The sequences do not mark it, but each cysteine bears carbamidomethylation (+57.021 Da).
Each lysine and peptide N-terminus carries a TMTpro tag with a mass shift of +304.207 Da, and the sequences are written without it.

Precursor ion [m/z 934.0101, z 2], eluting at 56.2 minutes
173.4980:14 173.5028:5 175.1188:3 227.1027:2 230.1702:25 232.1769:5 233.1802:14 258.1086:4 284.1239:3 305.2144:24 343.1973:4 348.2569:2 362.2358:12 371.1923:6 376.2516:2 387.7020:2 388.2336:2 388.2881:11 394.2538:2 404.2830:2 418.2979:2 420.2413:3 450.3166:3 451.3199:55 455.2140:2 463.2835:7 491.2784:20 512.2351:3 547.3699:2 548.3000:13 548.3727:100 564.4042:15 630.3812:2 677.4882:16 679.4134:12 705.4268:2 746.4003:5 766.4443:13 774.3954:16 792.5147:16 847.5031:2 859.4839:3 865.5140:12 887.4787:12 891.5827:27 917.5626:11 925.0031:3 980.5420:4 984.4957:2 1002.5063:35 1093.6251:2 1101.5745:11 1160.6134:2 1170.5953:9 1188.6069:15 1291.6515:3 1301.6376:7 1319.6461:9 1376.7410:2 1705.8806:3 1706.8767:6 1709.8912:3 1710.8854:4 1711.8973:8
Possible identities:
#1 GEGPELDVSMPK	0.99
Chemical formula: C69[13C]14H137N15[15N]4O26S | Mass error: +0.1 ppm | Matched intensity: 65% | Protein: AHNAK nucleoprotein (Ahnak, A0ABK0LFP9) | Order not fixed by the main ion series: P4-E5
Ions assigned:
173.4980 14 unassigned
173.5028 5 unassigned
175.1188 3 unassigned
227.1027 2 int(PE)
230.1702 25 unassigned
232.1769 5 unassigned
233.1802 14 unassigned
258.1086 4 unassigned
284.1239 3 int(EGP)
305.2144 24 cleaved tag
343.1973 4 unassigned
348.2569 2 unassigned
362.2358 12 b1
371.1923 6 unassigned
376.2516 2 unassigned
387.7020 2 unassigned
388.2336 2 unassigned
388.2881 11 unassigned
394.2538 2 unassigned
404.2830 2 unassigned
418.2979 2 unassigned
420.2413 3 unassigned
450.3166 3 unassigned
451.3199 55 y1
455.2140 2 int(PELD)
463.2835 7 a2
491.2784 20 b2
512.2351 3 unassigned
547.3699 2 unassigned
548.3000 13 b3
548.3727 100 y2
564.4042 15 unassigned
630.3812 2 unassigned
677.4882 16 unassigned
679.4134 12 y3
705.4268 2 unassigned
746.4003 5 a5
766.4443 13 y4
774.3954 16 b5
792.5147 16 unassigned
847.5031 2 y5-H2O
859.4839 3 a6
865.5140 12 y5
887.4787 12 b6
891.5827 27 unassigned
917.5626 11 unassigned
925.0031 3 p-H2O 2+
980.5420 4 y6
984.4957 2 b7-H2O
1002.5063 35 b7
1093.6251 2 y7
1101.5745 11 b8
1160.6134 2 a9
1170.5953 9 b9-H2O
1188.6069 15 b9
1291.6515 3 a10
1301.6376 7 b10-H2O
1319.6461 9 b10
1376.7410 2 y10
1705.8806 3 unassigned
1706.8767 6 unassigned
1709.8912 3 unassigned
1710.8854 4 unassigned
1711.8973 8 unassigned

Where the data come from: Species: Rattus norvegicus. Sample conditions: material: whole brain. The proteins were cleaved with trypsin. These are HCD spectra acquired on Orbitrap Fusion.